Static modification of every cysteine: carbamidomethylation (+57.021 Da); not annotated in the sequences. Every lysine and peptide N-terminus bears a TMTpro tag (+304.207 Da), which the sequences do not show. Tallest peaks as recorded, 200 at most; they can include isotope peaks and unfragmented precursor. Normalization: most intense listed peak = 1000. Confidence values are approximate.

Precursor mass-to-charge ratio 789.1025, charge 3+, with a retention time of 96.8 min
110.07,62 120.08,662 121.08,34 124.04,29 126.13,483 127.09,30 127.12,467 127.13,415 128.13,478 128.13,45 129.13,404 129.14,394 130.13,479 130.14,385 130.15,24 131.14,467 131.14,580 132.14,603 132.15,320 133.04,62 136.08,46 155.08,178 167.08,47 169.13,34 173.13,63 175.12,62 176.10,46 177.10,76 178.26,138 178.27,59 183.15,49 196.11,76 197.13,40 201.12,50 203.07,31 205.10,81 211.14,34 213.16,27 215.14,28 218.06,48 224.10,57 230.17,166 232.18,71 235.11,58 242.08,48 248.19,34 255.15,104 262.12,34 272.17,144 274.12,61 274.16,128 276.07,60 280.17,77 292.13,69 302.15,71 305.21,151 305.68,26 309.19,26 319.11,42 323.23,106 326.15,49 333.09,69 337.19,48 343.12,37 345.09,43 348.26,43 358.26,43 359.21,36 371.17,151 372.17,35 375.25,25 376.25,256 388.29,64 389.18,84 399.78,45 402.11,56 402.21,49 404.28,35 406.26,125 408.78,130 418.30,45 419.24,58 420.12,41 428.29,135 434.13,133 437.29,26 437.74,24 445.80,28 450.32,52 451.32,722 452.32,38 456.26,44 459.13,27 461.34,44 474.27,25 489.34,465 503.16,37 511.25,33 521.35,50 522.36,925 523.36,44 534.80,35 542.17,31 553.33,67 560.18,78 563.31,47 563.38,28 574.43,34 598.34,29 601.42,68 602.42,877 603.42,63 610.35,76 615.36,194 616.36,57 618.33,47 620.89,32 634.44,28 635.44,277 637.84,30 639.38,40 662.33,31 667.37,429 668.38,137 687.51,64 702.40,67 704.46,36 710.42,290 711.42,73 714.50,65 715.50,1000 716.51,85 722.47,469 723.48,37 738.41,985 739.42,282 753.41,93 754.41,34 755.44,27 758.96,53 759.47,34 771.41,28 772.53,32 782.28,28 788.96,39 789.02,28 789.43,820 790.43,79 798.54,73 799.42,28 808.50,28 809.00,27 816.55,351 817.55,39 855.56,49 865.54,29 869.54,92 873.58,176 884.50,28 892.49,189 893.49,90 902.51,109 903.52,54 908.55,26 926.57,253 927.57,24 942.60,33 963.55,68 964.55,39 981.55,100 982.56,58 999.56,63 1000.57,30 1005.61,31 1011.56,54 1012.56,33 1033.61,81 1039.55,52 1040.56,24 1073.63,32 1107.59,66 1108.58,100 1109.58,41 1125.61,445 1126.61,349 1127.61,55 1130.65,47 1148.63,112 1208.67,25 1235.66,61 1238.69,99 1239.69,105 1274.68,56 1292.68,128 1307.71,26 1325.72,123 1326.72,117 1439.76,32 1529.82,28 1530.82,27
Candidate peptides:
  AILITGCDSGFGFSLAK, 90%
Modifications: only the fixed ones; Chemical formula: C95[13C]14H175N21[15N]4O30S; Intensity explained: 57%; Bonds covered: 16 of 16; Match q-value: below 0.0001; Source protein: D-beta-hydroxybutyrate dehydrogenase, mitochondrial (Bdh1, Q80XN0); Order not shown by the fragments: none
Peaks accounted for: 120.08 (imm(F)) | 121.08 (imm(F) isotope) | 126.13 (reporter ion) | 127.12 (reporter ion) | 127.13 (reporter ion) | 128.13 (reporter ion) | 128.13 (reporter ion) | 129.13 (reporter ion) | 129.14 (reporter ion) | 130.13 (reporter ion) | 130.14 (reporter ion) | 130.15 (reporter ion) | 131.14 (reporter ion) | 131.14 (reporter ion) | 132.14 (reporter ion) | 132.15 (reporter ion) | 133.04 (imm(C(cam))) | 173.13 (internal SL-CO) | 177.10 (internal GF-CO) | 197.13 (internal IT-H2O) | 201.12 (internal SL) | 203.07 (internal DS) | 205.10 (internal GF) | 215.14 (internal IT) | 218.06 (internal GC) | 235.11 (internal FS) | 262.12 (internal GFG) | 274.12 (internal SGF-H2O) | 276.07 (internal CD) | 292.13 (internal SGF) | 305.21 (tag ion) | 319.11 (internal TGC) | 333.09 (internal GCD) | 348.26 (a1) | 376.25 (b1) | 420.12 (internal GCDS) | 434.13 (internal TGCD) | 451.32 (y1) | 452.32 (y1 isotope) | 461.34 (a2) | 489.34 (b2) | 522.36 (y2) | 523.36 (y2 isotope) | 574.43 (a3) | 602.42 (b3) | 603.42 (b3 isotope) | 635.44 (y3) | 687.51 (a4) | 704.46 (y4-H2O) | 715.50 (b4) | 716.51 (b4 isotope) | 722.47 (y4) | 723.48 (y4 isotope) | 798.54 (b5-H2O) | 816.55 (b5) | 817.55 (b5 isotope) | 855.56 (b6-H2O) | 869.54 (y5) | 873.58 (b6) | 908.55 (y6-H2O) | 926.57 (y6) | 927.57 (y6 isotope) | 1005.61 (a7) | 1033.61 (b7) | 1073.63 (y7) | 1130.65 (y8) | 1148.63 (b8) | 1235.66 (b9) | 1274.68 (b10-H2O) | 1292.68 (b10) | 1439.76 (b11)

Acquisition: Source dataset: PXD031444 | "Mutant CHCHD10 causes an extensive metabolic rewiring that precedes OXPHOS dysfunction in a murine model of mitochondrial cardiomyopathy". The sample was sourced from Mus musculus. Sample conditions: material: heart. Enzymatic digestion was performed using trypsin. Fragmentation: HCD; instrument: Orbitrap Fusion Lumos.